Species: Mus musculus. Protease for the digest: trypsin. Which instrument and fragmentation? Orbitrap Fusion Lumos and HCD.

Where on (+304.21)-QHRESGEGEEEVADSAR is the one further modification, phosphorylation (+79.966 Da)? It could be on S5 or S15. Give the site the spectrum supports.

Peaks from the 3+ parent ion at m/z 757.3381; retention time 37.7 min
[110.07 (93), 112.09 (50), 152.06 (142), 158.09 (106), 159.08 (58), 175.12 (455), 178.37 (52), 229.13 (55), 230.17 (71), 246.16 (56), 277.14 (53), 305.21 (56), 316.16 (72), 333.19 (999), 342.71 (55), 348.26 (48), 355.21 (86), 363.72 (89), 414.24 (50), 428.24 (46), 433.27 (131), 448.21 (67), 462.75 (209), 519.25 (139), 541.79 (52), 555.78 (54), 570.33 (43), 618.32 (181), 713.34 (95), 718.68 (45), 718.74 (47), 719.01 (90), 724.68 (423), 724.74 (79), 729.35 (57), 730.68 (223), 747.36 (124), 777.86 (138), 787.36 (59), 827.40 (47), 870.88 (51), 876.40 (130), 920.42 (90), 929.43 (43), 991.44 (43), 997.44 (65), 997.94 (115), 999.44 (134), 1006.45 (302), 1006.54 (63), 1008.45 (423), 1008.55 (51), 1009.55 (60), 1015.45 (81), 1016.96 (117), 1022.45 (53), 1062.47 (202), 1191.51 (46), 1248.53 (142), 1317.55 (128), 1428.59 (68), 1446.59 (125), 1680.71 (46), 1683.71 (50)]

Localized to S5: (+304.21)-QHRES(+79.97)GEGEEEVADSAR. Looking at y3 at 333.19, y6 at 618.32 and y10 at 1062.47, the match is with S5, not with S15.

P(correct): 99%
Matched peaks:
imm. H 110.07
imm. R-NH3 112.09
y1-NH3 158.09
internal SA 159.08
y1 175.12
y2-NH3 229.13
y2 246.16
tag ion 305.21
y3-NH3 316.16
y3 333.19
b3-NH3++ 355.21
b3++ 363.72
b4++ 428.24
b1 433.27
y4 448.21
b5-H3PO4++ 462.75
y5 519.25
b7-H3PO4++ 555.78
b2 570.33
y6 618.32
b10-H3PO4++ 713.34
prec-H3PO4+++ 724.68
y7-H2O 729.35
y7 747.36
b11-H3PO4++ 777.86
b12-H3PO4++ 827.40
y8 876.40
b14-H3PO4++ 920.42
y10 1062.47
y11 1191.51
y12 1248.53
y13-H3PO4 1317.55
y14-H3PO4 1446.59